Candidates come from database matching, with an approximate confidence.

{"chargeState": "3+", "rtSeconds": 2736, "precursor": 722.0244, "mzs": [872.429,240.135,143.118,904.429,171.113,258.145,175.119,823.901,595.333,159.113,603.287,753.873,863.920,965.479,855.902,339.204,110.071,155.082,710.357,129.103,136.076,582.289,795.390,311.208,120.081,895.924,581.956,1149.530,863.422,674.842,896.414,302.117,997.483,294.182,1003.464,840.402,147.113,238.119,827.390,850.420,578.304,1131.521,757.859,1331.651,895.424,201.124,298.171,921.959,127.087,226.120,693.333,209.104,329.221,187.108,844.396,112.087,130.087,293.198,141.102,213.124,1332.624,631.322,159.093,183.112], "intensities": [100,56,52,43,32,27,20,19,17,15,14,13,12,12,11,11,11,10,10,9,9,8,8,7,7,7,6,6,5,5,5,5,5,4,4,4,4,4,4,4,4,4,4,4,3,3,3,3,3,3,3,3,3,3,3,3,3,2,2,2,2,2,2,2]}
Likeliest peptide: GISVPGM(ox)SASLQYFDTYRR
Posterior probability: 99%
PTMs: oxidation on M7
Theoretical neutral mass: 2163.0419 Da
Precursor mass error: +4.4 ppm
Matched intensity: 80%
Bonds covered: 11 of 18
Precursor neutral mass: 2163.051 Da
Order not fixed by the main ion series: G1-I2, S8-A9, L11-F14, T16-R18
Peak annotations: 175.119 y1, 595.333 y4, 298.171 y4(2+), 710.357 y5, 631.322 y9(2+), 674.842 y10(2+), 753.873 y12(2+), 827.390 y13(2+), 855.902 y14(2+), 904.429 y15(2+), 997.483 y17(2+), 171.113 b2, 258.145 b3, 578.304 y4-NH3, 693.333 y5-NH3, 840.402 y6-NH3, 1003.464 y7-NH3, 1131.521 y8-NH3, 1331.651 y10-NH3, 795.390 y13-CH4SO(2+), 823.901 y14-CH4SO(2+), 872.429 y15-CH4SO(2+), 895.424 y15-H2O(2+), 965.479 y17-CH4SO(2+), 240.135 b3-H2O, 339.204 b4-H2O, 143.118 a2, 127.087 internal-PG-CO, 155.082 internal-PG, 159.113 internal-SV-CO, 183.112 internal-IS-H2O, 187.108 internal-SV, 201.124 internal-IS, 302.117 internal-PGM(ox), 112.087 Imm-R-NH3, 120.081 Imm-F, 136.076 Imm-Y, 895.924 y15-H2O(2+) iso1

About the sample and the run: The protease here was trypsin. Method used for fragmentation: HCD.